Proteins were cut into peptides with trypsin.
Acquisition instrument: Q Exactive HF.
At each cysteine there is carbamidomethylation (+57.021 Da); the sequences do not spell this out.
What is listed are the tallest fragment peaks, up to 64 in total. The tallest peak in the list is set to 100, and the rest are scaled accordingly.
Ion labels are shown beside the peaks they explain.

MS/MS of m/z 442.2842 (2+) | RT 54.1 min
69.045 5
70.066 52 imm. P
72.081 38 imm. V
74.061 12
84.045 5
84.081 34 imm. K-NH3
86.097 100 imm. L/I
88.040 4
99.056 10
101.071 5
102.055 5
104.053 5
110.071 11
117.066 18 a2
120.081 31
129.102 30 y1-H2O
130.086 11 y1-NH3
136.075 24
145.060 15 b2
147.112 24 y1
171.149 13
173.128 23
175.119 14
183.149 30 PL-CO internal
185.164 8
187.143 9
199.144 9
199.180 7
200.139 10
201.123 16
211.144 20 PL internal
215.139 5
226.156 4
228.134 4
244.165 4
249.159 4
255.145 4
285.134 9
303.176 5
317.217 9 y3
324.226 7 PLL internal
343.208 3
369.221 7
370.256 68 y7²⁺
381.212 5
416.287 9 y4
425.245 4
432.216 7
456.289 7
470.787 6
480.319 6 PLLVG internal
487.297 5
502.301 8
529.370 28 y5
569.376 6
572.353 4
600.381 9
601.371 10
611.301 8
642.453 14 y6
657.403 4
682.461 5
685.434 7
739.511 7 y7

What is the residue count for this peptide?
Length: 9 residues.

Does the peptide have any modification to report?
No, none to report.

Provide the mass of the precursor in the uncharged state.
M = (m/z − 1.00728) × 2 = 882.554 Da.

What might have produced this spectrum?
GSPLLVGIK (99%)